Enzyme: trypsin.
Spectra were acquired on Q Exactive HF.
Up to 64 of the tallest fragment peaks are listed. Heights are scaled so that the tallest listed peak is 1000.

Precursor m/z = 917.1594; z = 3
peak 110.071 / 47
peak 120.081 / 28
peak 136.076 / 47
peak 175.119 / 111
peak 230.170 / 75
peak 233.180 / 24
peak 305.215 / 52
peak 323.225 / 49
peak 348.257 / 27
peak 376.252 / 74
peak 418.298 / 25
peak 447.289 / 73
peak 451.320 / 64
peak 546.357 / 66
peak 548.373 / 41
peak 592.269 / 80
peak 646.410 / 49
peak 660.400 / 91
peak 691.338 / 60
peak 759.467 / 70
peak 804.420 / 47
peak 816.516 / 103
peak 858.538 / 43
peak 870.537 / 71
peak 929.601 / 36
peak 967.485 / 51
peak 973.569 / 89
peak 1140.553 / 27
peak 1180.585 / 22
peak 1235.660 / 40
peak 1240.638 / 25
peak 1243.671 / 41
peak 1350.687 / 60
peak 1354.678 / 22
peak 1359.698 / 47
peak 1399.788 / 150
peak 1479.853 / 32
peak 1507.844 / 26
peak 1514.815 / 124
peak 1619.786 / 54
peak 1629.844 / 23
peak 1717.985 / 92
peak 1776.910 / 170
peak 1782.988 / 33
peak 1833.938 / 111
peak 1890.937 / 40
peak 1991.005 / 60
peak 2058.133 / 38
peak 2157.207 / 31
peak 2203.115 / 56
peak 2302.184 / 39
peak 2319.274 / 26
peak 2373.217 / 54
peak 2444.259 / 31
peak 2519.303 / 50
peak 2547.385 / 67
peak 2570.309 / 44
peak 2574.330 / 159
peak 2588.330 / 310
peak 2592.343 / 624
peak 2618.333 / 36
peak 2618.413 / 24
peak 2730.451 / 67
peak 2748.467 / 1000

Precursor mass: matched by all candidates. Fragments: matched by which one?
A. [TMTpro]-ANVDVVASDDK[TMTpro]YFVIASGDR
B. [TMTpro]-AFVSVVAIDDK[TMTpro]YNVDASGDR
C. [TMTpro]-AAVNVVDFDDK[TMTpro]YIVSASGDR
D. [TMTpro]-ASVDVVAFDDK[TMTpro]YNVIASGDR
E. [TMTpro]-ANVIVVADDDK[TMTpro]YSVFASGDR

C fits best. Matches (b and y ions) = 4 for A, 2 for B, 20 for C, 2 for D and 2 for E.

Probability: 0.99
What each peak is: 1776.910 -> y13; 1399.788 -> y10; 1514.815 -> y11; 175.119 -> y1; 660.400 -> b4; 973.569 -> b7; 592.269 -> y6; 376.252 -> b1; 447.289 -> b2; 759.467 -> b5; 546.357 -> b3; 1991.005 -> y15; 691.338 -> y7; 1350.687 -> b10; 305.215 -> intact tag; 967.485 -> y9; 804.420 -> y8; 136.076 -> immonium Y; 858.538 -> b6; 1235.660 -> b9; 1782.988 -> b11; 120.081 -> immonium F; 348.257 -> a1; 1629.844 -> y12